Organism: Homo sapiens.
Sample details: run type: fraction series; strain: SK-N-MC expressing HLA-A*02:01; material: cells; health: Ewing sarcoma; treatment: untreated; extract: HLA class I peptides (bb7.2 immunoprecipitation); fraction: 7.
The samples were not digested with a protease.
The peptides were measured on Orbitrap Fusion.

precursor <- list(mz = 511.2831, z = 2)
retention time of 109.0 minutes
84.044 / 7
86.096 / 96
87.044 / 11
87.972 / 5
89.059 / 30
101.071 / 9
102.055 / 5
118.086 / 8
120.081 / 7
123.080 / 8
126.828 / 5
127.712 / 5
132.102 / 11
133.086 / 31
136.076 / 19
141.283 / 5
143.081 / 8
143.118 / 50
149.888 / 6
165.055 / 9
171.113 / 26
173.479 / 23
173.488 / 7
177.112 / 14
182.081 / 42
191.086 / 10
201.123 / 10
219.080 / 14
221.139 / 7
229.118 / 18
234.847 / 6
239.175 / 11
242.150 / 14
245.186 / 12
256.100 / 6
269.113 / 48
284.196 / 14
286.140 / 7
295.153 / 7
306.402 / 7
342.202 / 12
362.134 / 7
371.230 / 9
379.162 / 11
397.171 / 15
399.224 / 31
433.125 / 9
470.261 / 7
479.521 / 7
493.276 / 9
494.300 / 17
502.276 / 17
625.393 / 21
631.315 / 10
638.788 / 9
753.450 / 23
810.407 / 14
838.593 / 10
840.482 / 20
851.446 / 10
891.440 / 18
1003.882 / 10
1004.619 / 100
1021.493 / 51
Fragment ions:
  182.081 y1
  269.113 y2
  397.171 y3
  851.446 y7
  171.113 b2
  284.196 b3
  399.224 b4
  625.393 b6
  753.450 b7
  840.482 b8
  379.162 y3-H2O
  494.300 b5-H2O
  143.118 a2
  371.230 a4
  502.276 precursor-H2O^2
  201.123 internal ID-CO
  229.118 internal ID
  242.150 internal LQ
  342.202 internal IID
  470.261 internal DILQ
  84.044 imm. Q-NH3
  86.096 imm. L/I
  101.071 imm. Q
  136.076 imm. Y
Leading candidate: GIIDILQSY 99%
Elemental formula: C47H76N10O15
Mass error: +2.4 ppm
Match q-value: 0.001
Precursor neutral mass: 1020.552 Da
Stretches of unproven order: G1-I2